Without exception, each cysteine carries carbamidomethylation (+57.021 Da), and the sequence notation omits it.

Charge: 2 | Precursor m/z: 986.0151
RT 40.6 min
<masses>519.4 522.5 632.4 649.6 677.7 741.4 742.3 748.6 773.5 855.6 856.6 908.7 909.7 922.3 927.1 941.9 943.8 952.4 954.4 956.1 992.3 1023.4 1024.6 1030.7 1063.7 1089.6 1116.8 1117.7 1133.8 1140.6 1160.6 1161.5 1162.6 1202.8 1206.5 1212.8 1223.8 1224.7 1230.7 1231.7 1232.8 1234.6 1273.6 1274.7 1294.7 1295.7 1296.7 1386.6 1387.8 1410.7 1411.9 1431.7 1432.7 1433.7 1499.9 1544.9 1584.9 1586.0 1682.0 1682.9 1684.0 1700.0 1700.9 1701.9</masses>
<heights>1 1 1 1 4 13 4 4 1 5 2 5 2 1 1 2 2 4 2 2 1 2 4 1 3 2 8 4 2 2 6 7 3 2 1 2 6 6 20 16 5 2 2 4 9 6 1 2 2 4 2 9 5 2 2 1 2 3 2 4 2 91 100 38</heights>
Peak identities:
b(6)	677.7
y(7)	741.4
y(7) M+1	742.3
b(7)	748.6
y(8)	855.6
y(8) M+1	856.6
b(8)	908.7
b(8) M+1	909.7
y(10)	1063.7
b(10)	1116.8
b(10) M+1	1117.7
y(11)	1223.8
b(11)	1230.7
b(11) M+1	1231.7
y(12)	1294.7
y(12) M+1	1295.7
b(13)-18	1410.7
y(13)	1431.7
y(13) M+1	1432.7
b(15)	1584.9
b(16)-18	1682.0
b(16)-17	1682.9
b(16)-17 M+1	1684.0
b(16)	1700.0
b(16) M+1	1700.9
Interpretation: SIILLHACAHNPTGVDPR
ID confidence: 0.99
Molecular formula: C85H139N27O25S | Matched intensity: 72% | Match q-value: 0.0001 | Organism: Gallus gallus | Precursor neutral mass: 1970.016 Da

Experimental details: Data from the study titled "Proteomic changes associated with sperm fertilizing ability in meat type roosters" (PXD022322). Sample origin: Gallus gallus. Sample details: material: spermatozoa. Peptides were produced with trypsin as the protease. The data come from LTQ Orbitrap Velos. Expect fragment mass errors of up to 0.5 m/z.